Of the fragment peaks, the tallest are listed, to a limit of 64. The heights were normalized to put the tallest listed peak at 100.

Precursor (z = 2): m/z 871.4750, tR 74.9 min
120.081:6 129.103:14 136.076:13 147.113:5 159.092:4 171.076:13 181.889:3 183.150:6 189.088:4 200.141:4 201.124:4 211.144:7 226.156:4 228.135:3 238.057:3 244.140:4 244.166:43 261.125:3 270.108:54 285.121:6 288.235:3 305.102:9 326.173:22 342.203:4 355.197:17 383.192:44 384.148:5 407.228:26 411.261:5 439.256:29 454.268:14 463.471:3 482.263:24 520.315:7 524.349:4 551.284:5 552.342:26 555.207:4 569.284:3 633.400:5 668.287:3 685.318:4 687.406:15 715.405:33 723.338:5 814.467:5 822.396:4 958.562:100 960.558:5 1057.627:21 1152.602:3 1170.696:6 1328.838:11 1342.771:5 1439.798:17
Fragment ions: y1-18 at 129.103, immonium Y at 136.076, y1 at 147.113, b2-18 at 171.076, PI-28 internal at 183.150, b2 at 189.088, PI internal at 211.144, y2-18 at 226.156, y2 at 244.166, YP internal at 261.125, PGD internal at 270.108, b3-18 at 285.121, PID internal at 326.173, IDL internal at 342.203, PGDL internal at 383.192, y3 at 407.228, PIDL internal at 439.256, PGDLV internal at 482.263, y4 at 520.315, PIDLL internal at 552.342, b6-17 at 555.207, y5 at 633.400, b7-17 at 668.287, b7 at 685.318, PIDLLY internal at 715.405, y8 at 958.562, y9 at 1057.627, y10 at 1170.696, y12 at 1342.771, y13 at 1439.798
Best candidate: STNPGDLVPIDLLYPK
Probability correct: 0.99
Mods: none
Formula: C80H128N18O25
Theoretical neutral mass: 1740.9298 Da
Mass error: +3.2 ppm
Cleavages seen: 11 of 15
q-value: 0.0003
Stretches of unproven order: S1-T2, G5-D6, P9-D11

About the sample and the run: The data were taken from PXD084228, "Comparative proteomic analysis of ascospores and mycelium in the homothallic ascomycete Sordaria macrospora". organism=Sordaria macrospora. Sample conditions: genotype: wild type; medium: SWG medium. The proteins underwent trypsin digestion. Peptides were fragmented with HCD and the spectra were recorded on Q Exactive HF.